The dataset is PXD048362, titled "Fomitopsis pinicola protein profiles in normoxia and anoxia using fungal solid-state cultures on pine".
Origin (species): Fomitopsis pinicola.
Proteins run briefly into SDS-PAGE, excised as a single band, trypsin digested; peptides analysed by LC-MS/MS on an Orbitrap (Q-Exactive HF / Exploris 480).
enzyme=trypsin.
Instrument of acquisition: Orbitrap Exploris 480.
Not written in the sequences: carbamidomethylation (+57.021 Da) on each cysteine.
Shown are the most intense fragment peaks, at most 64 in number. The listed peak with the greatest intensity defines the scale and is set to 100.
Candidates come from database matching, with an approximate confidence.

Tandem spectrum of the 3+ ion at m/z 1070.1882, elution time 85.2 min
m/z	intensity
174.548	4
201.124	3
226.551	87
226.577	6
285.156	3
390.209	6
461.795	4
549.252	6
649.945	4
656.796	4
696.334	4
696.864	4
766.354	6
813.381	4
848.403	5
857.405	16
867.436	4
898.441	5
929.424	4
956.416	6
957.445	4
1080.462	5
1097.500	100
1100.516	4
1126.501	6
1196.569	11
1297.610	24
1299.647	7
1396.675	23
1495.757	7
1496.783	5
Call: M[Oxidation]KETAESYLGTTVTNAVVTVPAYFNDSQR (confidence 0.90)
Modified residues: oxidation on M1; Chemical formula: C139H218N36O49S; Calculated mass: 3207.5394 Da; Mass error: +1.0 ppm; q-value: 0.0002; Stretches of unproven order: M1-Y8, L9-G10, T11-A16, P21-A22, F24-D26, S27-R29
Assignments:
* 201.124 = TV internal
* 285.156 = NAV internal
* 390.209 = y3
* 549.252 = y9²⁺
* 766.354 = y6
* 813.381 = b15-NH3²⁺
* 848.403 = b16-H2O²⁺
* 857.405 = b16²⁺
* 898.441 = b17-NH3²⁺
* 929.424 = y7
* 956.416 = b8
* 1080.462 = y9-NH3
* 1097.500 = y9
* 1126.501 = b10
* 1196.569 = y10
* 1297.610 = y11
* 1396.675 = y12
* 1495.757 = y13